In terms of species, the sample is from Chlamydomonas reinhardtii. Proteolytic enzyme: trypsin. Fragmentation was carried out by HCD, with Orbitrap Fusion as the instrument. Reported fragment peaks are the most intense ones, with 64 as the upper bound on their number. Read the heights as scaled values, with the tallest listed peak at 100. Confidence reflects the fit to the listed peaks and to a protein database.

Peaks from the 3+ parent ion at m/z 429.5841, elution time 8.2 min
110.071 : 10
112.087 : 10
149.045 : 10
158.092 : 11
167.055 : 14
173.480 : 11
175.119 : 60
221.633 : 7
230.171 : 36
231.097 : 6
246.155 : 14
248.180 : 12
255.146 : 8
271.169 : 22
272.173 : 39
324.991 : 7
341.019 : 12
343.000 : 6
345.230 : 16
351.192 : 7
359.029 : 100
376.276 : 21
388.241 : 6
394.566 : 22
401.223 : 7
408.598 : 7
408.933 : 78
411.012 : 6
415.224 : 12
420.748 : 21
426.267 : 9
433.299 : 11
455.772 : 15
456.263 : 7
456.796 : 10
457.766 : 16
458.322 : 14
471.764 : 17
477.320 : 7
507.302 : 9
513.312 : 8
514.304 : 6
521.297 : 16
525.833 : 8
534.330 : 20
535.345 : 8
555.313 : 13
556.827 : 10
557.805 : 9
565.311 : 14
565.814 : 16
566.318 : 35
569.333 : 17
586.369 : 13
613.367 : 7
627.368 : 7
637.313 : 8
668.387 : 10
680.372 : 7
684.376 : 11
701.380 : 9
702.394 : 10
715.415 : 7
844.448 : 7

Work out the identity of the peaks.
112.087,immonium R-NH3
158.092,y1-NH3
175.119,y1
230.171,tag ion
246.155,y2
345.230,y3
351.192,b4++
415.224,b5++
426.267,b2-NH3
471.764,b6++
521.297,b7++
555.313,b3-NH3
556.827,b8++
569.333,y5-NH3
586.369,y5
701.380,b4
715.415,y6
844.448,y7

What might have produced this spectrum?
[TMT6plex]-GREEQLVAR
Certainty: 99%

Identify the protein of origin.
Uncharacterized protein (CHLRE_12g495000v5, A0A2K3D1Z4), residues 355 to 363.

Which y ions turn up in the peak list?
y1, y2, y3, y5, y6 and y7.

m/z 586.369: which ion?
Ion: y5. m/z: 586.369. Corresponds to the last 5 residues (QLVAR), charge 1+.